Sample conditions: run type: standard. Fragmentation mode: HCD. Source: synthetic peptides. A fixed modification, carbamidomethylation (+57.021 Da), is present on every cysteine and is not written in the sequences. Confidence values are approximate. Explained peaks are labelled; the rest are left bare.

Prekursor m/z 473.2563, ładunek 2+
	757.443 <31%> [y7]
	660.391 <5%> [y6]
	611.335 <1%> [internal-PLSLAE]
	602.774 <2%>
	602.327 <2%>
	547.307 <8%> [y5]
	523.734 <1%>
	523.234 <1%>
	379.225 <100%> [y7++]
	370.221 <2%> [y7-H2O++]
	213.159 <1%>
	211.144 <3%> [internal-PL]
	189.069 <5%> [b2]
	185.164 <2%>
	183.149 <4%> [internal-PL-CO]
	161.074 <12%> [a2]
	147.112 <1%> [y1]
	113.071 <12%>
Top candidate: GMPLSLAEK - 99%
Elemental formula: C41H72N10O13S
Precursor error: -2.2 ppm
Intensity explained: 89%